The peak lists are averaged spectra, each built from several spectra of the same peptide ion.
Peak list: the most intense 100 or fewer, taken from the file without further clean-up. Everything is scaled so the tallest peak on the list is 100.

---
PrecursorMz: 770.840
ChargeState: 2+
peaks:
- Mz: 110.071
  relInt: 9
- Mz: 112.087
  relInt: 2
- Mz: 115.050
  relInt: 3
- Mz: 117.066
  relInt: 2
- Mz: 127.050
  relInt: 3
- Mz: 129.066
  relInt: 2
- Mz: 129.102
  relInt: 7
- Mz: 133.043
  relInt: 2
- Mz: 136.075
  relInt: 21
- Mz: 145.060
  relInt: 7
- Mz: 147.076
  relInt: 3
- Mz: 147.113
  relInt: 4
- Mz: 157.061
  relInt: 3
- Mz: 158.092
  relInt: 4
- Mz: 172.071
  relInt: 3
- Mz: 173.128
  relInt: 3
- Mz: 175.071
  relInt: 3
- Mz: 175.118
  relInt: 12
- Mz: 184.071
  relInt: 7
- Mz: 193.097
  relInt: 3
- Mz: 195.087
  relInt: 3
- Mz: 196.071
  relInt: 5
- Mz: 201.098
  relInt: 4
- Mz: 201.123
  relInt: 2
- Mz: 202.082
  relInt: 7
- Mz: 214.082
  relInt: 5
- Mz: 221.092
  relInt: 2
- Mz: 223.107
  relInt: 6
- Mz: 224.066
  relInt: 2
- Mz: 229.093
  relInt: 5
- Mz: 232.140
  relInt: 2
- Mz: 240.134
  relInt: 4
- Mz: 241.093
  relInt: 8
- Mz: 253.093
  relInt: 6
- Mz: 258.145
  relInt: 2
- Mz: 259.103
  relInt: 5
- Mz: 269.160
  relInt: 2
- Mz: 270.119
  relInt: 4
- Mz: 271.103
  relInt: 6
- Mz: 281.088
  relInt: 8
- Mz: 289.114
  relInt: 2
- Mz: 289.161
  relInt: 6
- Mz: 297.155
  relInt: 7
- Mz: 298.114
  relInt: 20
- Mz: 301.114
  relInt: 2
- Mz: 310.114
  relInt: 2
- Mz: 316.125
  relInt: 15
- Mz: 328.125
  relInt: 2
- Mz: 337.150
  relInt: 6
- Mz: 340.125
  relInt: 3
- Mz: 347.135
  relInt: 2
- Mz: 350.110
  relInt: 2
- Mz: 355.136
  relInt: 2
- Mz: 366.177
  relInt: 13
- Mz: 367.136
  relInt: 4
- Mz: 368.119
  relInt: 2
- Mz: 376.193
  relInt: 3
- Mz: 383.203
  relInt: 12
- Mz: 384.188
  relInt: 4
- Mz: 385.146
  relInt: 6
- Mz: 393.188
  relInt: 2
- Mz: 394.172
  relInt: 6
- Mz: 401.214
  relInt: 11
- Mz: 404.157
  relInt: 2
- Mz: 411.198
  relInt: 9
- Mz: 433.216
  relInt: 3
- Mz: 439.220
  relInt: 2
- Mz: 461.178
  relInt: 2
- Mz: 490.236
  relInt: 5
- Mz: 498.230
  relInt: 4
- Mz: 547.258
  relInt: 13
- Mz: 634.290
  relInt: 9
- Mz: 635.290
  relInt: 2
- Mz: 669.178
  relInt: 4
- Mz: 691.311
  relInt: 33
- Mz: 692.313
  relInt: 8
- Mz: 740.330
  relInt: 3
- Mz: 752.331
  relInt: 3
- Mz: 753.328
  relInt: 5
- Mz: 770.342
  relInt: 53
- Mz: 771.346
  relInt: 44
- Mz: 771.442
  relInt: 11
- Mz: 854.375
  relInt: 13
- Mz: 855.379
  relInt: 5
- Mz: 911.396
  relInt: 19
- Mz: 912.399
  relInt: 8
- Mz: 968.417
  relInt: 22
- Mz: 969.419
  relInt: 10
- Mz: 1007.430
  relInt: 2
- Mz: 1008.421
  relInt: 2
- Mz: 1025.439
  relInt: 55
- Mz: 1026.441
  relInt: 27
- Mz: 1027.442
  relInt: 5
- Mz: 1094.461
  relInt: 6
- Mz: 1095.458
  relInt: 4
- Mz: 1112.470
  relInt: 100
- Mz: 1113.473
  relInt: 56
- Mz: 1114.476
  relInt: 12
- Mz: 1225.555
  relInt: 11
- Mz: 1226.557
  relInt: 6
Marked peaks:
y14: 1112.470
y14 isotope: 1113.473
y13: 1025.439
y9: 691.311
y13 isotope: 1026.441
y12: 968.417
imm(Y): 136.075
b5-18: 298.114
y11: 911.396
b5: 316.125
y7: 547.258
y10: 854.375
y1: 175.118
y14 2nd isotope: 1114.476
y15: 1225.555
y12 isotope: 969.419
b6-18: 411.198
y8: 634.290
y9 isotope: 692.313
y11 isotope: 912.399
internal GS: 145.060
internal GGS: 202.082
internal GGS-18: 184.071
y14-18: 1094.461
y15 isotope: 1226.557
y3: 289.161
b4: 229.093
y13 2nd isotope: 1027.442
y10 isotope: 855.379
internal GGGS: 259.103
y6: 490.236
y14-18 isotope: 1095.458
b7-18: 498.230
a4: 201.098
y1-17: 158.092
internal GSI-18: 240.134
internal SI-28: 173.128
y5: 433.216
b3: 172.071
y4: 376.193
internal GY-28: 193.097
b2: 115.050
internal GS-18: 127.050
internal GS-28: 117.066
internal SI: 201.123
imm(R-17): 112.087
y13-17: 1008.421
y8 isotope: 635.290
internal GY: 221.092
y13-18: 1007.430
internal GSI: 258.145
y2: 232.140
Leading candidate: GGGGSISGGGYGSGGGSGGR - high
Modifications: none
Molecular formula: C59H93N23O26
Monoisotopic mass: 1539.6662 Da
Intensity explained: 66%
Backbone bonds with an ion: 18 of 19
Species: Homo sapiens
Residues the ladder does not order: none

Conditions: Derived from Homo sapiens. Fragmentation method: HCD.